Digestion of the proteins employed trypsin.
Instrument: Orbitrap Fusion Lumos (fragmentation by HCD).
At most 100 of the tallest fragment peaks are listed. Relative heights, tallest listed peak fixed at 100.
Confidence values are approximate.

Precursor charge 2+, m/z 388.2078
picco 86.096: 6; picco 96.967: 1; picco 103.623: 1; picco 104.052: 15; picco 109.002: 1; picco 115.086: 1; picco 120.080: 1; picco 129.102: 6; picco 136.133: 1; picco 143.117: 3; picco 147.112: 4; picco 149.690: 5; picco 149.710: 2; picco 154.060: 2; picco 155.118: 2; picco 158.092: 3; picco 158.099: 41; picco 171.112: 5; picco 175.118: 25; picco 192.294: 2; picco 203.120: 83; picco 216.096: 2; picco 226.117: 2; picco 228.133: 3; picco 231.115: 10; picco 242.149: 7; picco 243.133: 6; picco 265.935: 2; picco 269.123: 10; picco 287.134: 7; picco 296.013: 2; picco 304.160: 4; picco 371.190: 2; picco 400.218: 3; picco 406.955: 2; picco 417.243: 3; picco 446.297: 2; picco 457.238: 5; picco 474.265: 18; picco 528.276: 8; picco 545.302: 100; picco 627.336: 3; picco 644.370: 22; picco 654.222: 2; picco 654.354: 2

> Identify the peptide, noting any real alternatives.
#1 MVAGLER | near certain

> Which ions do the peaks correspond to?
immonium L/I at 86.096; immonium M at 104.052; int VA-28 at 143.117; y1-17 at 158.092; int VA at 171.112; y1 at 175.118; a2 at 203.120; int VAG at 228.133; b2 at 231.115; int AGL at 242.149; int LE at 243.133; y2-17 at 287.134; y2 at 304.160; int AGLE at 371.190; y3-17 at 400.218; y3 at 417.243; y4-17 at 457.238; y4 at 474.265; y5-17 at 528.276; y5 at 545.302; y6 at 644.370

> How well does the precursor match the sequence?
By calculation the m/z is 388.2102, which means an error of -6.1 ppm.